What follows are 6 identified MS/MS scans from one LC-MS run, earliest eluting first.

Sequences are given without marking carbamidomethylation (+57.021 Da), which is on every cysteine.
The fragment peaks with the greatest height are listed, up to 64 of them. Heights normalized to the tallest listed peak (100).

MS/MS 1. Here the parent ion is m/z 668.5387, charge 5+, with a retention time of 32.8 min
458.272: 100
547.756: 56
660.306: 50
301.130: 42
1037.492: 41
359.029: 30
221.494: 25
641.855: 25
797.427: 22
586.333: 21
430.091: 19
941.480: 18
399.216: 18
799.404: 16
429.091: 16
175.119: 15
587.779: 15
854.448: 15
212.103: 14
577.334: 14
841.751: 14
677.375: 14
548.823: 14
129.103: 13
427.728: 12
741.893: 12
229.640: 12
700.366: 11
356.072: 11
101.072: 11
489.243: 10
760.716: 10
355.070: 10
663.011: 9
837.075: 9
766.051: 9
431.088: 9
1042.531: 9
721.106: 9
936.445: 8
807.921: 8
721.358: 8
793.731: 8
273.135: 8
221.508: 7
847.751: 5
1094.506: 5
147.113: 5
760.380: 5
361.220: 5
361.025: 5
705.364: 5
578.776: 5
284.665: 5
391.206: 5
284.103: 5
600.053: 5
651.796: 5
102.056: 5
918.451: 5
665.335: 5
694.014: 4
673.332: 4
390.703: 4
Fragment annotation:
101.072 → imm Q
102.056 → imm E
175.119 → y1
212.103 → int. PN
229.640 → y4(2+)
284.665 → y5-H2O(2+)
361.220 → y3
390.703 → y7-NH3(2+)
391.206 → b4-NH3
399.216 → y7(2+)
427.728 → y8(2+)
458.272 → y4
548.823 → b11(2+)
577.334 → b12(2+)
586.333 → y5
641.855 → b13(2+)
677.375 → b14(2+)
700.366 → y6
741.893 → b15(2+)
766.051 → b22(3+)
797.427 → y7
799.404 → b16(2+)
837.075 → y24(3+)
847.751 → b25(3+)
854.448 → y8
941.480 → y9
1042.531 → y10
Top candidate: GPPRPRPAPAVGEAEDKENQQATSGPNQPSVR as its M+1 isotope (90%)
Modified residues: none
Elemental formula: C139H225N47O49
Intensity explained: 46%

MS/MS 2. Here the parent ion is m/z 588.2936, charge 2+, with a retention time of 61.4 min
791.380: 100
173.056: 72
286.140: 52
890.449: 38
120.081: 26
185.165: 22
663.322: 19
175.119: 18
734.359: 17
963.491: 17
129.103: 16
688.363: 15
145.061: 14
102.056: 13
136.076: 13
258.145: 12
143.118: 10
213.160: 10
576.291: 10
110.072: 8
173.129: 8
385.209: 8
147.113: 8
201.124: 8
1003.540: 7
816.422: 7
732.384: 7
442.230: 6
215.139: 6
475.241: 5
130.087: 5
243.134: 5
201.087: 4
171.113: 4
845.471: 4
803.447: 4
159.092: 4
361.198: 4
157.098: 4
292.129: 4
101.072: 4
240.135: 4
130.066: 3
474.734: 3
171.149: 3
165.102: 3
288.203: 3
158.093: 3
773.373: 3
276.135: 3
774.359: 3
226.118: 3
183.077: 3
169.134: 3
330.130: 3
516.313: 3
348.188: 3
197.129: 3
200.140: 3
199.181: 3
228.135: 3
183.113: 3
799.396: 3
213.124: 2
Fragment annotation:
102.056 → imm E
129.103 → int. VG-CO
145.061 → a1
157.098 → int. VG
158.093 → y1-NH3
159.092 → imm W
173.056 → b1
175.119 → y1
185.165 → int. IV-CO
213.160 → int. IV
228.135 → int. VGA
258.145 → a2
286.140 → b2
361.198 → y2
385.209 → b3
442.230 → b4
475.241 → y3
576.291 → y4
663.322 → y5
734.359 → y6
773.373 → y7-H2O
774.359 → y7-NH3
791.380 → y7
890.449 → y8
1003.540 → y9
Top candidate: [+43.0058]-EIVGASTNWR (99%)
Modified residues: carbamylation on the N-terminus
Elemental formula: C50H78N16O17
Precursor mass error: -0.4 ppm
Intensity explained: 68%

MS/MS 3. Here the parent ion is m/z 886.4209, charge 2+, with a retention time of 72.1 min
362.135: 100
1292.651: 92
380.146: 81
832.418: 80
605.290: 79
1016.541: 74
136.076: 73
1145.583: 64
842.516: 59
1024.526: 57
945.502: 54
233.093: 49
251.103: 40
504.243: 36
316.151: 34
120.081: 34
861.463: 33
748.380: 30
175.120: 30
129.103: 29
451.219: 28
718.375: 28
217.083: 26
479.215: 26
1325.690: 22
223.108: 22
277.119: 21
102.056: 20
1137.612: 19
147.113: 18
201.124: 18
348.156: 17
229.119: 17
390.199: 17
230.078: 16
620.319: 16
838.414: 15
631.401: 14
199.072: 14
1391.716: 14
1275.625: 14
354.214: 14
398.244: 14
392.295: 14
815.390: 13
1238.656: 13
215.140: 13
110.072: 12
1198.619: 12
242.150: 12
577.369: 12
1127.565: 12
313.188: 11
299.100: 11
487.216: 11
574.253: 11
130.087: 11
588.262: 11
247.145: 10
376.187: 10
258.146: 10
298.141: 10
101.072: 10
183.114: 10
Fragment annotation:
102.056 → imm E
120.081 → imm F
129.103 → y1-H2O
130.087 → y1-NH3
136.076 → imm Y
147.113 → y1
199.072 → int. SE-H2O
201.124 → int. EV-CO
215.140 → int. IT
217.083 → int. SE
223.108 → a2
229.119 → int. EV
233.093 → b2-H2O
247.145 → int. VF
251.103 → b2
258.146 → y2-H2O
277.119 → int. FE
298.141 → int. SEV-H2O
316.151 → int. SEV
348.156 → int. FEA
362.135 → b3-H2O
376.187 → int. EVF
380.146 → b3
390.199 → y3
451.219 → a4
479.215 → b4
487.216 → y4-NH3
504.243 → y4
588.262 → y5-NH3
605.290 → y5
718.375 → y6
815.390 → y7-NH3
832.418 → y7
945.502 → y8
1016.541 → y9
1127.565 → y10-H2O
1145.583 → y10
1275.625 → y11-NH3
1292.651 → y11
1391.716 → y12
Top candidate: YSEVFEAINITNNEK as its M+1 isotope (90%)
Modified residues: none
Elemental formula: C78H119N19O28
Intensity explained: 74%

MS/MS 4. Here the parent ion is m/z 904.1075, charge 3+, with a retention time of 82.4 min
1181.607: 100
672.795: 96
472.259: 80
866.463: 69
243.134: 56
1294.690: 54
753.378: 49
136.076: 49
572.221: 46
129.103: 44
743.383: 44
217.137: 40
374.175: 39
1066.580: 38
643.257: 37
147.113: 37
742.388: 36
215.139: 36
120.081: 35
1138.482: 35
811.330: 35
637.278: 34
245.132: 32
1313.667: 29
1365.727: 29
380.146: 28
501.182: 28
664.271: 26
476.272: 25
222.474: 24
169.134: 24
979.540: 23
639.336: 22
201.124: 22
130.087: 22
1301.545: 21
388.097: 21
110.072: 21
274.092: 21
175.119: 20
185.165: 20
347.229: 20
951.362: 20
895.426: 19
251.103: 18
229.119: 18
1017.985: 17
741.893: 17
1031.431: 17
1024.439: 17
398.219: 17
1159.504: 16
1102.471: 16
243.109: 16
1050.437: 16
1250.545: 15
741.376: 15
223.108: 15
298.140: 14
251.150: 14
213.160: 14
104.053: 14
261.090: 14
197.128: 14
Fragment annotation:
104.053 → imm M
129.103 → y1-H2O
130.087 → y1-NH3
136.076 → imm Y
147.113 → y1
201.124 → int. SL
215.139 → a2
229.119 → int. ID
243.109 → int. AGN
243.134 → b2
261.090 → int. EM
347.229 → y3
374.175 → b3
476.272 → y4
637.278 → b12(2+)
639.336 → y5
672.795 → b13(2+)
753.378 → y6
866.463 → y7
979.540 → y8
1066.580 → y9
1159.504 → b11
1181.607 → y10
1294.690 → y11
1365.727 → y12
Top candidate: IEMNKADNDAGNAAIDSLLNYETVK as its M+1 isotope (90%)
Modified residues: none
Elemental formula: C114H185N31O43S
Intensity explained: 49%

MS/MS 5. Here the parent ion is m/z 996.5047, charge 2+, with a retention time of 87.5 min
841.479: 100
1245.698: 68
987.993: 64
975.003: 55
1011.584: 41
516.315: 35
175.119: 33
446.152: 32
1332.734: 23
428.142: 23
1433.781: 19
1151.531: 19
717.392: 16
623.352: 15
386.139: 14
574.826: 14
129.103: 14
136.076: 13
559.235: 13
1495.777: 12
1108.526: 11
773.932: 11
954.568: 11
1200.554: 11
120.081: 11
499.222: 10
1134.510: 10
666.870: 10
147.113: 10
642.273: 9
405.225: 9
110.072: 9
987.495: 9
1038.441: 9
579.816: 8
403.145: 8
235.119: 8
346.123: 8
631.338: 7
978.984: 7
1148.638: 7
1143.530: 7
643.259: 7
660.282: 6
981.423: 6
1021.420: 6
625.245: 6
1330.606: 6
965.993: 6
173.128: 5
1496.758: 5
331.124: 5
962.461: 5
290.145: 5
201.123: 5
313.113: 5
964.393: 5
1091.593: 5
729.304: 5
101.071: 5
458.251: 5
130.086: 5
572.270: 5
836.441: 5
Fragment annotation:
110.072 → imm H
175.119 → y1
235.119 → int. PH
290.145 → y2
313.113 → b3-H2O
331.124 → b3
346.123 → int. TED
405.225 → int. PHGI
428.142 → b4-H2O
446.152 → b4
516.315 → y4
559.235 → b5
574.826 → y10(2+)
623.352 → y11(2+)
631.338 → y5
642.273 → b6-H2O
660.282 → b6
666.870 → y12(2+)
717.392 → y13(2+)
729.304 → b7-H2O
773.932 → y14(2+)
841.479 → y7
954.568 → y8
981.423 → b9
987.495 → p-H2O(2+)
987.993 → p-NH3(2+)
1011.584 → y9
1038.441 → b10
1148.638 → y10
1151.531 → b11
1245.698 → y11
1332.734 → y12
1433.781 → y13
Top candidate: [+43.0058]-GTEDITSPHGIPLDLLDR (99%)
Modified residues: carbamylation on the N-terminus
Elemental formula: C85H138N24O31
Precursor mass error: -0.6 ppm
Intensity explained: 70%

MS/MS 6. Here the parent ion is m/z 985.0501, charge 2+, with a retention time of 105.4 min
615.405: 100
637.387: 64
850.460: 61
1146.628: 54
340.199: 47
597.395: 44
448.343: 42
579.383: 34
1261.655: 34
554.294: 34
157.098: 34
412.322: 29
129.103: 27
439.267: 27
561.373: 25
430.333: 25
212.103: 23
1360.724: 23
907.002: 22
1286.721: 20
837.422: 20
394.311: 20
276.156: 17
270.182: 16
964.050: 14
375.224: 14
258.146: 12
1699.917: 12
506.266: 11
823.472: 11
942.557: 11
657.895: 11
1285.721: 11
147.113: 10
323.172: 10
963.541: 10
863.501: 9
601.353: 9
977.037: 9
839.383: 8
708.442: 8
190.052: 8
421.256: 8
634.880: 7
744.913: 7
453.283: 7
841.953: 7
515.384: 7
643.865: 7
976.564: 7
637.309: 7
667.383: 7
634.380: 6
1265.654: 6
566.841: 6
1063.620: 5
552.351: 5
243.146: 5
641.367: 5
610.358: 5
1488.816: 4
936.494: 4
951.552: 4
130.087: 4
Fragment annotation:
129.103 → a1
130.087 → y1-NH3
147.113 → y1
157.098 → b1
258.146 → y2-H2O
270.182 → b2
276.156 → y2
340.199 → int. PNK
375.224 → y3
439.267 → int. PNKV
453.283 → int. LPNK
506.266 → y4
554.294 → int. PNKVD
566.841 → b10(2+)
601.353 → b11-H2O(2+)
610.358 → b11(2+)
637.309 → y5
641.367 → int. PLVSLM
657.895 → b12-H2O(2+)
708.442 → b6
744.913 → y13(2+)
823.472 → b7
837.422 → y7
841.953 → y15-NH3(2+)
850.460 → y15(2+)
907.002 → y16(2+)
936.494 → y8
1146.628 → y10
1261.655 → y11
1360.724 → y12
1488.816 → y13
1699.917 → y15
Top candidate: [+43.0058]-ILPNKVDPLVSLMMVEK (99%)
Modified residues: carbamylation on the N-terminus
Elemental formula: C88H153N21O25S2
Precursor mass error: +3.5 ppm
Intensity explained: 49%

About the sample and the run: The origin of the sample is Homo sapiens. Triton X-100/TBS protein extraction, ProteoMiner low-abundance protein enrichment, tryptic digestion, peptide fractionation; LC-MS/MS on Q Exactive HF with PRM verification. Experimental condition: material: bladder tissue; method: LC-MS/MS, Q Exactive HF. The protease used was trypsin. MS2 fragmentation method: HCD.